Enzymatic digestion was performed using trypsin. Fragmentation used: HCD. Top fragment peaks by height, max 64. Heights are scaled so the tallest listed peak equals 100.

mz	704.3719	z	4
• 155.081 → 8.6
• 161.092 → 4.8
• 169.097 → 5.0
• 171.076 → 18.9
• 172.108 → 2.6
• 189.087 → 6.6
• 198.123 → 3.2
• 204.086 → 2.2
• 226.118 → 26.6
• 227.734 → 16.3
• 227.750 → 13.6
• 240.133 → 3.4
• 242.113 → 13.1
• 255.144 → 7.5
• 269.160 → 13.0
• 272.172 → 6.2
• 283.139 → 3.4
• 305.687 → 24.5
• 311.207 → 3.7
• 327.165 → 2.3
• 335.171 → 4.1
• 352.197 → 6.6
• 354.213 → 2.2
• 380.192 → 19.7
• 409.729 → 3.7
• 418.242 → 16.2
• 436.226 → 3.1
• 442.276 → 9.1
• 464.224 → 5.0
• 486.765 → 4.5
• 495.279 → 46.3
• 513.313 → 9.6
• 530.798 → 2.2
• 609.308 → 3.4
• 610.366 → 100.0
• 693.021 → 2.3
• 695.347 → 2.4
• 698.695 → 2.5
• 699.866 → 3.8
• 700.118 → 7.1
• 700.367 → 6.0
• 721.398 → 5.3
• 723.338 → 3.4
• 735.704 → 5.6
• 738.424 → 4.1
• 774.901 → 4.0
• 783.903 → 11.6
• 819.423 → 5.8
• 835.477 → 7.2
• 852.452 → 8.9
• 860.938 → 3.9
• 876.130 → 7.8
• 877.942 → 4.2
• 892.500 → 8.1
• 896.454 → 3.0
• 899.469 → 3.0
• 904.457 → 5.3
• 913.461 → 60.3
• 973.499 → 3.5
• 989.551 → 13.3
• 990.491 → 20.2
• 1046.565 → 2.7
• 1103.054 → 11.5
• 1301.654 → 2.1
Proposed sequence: STAPAASHPAGKPQPGPTTAPGPQPAGLPR
Probability correct: 0.90
Modifications: none
Chemical formula: C123H196N38O38
Monoisotopic mass: 2813.4573 Da
Error: +0.4 ppm
Intensity explained: 84%
Bond coverage: 13 of 29
Precursor neutral mass: 2813.458 Da
Peak labels:
int. PG 155.08
a2 161.09
int. AP 169.10
b2-H2O 171.08
b2 189.09
int. PQ-CO 198.12
int. PQ 226.12
int. APA 240.13
b3-H2O 242.11
y2-NH3 255.14
y2 272.17
int. QPG 283.14
y6++ 305.69
int. PAAS 327.17
int. KPQ 354.21
int. PQPG 380.19
y8-NH3++ 409.73
y8++ 418.24
y4 442.28
int. PAASH 464.22
y10-NH3++ 486.77
y10++ 495.28
y5 513.31
y11++ 530.80
b20+++ 609.31
y6 610.37
b23+++ 693.02
a8 695.35
p-NH3++++ 700.12
y15-NH3++ 700.37
y7-NH3 721.40
b8 723.34
b24+++ 735.70
y7 738.42
y8 835.48
y27+++ 852.45
y28+++ 876.13
b19++ 877.94
y9 892.50
b20-H2O++ 904.46
b20++ 913.46
y10 989.55
b22++ 990.49
y22++ 1046.57
b24++ 1103.05
b14 1301.65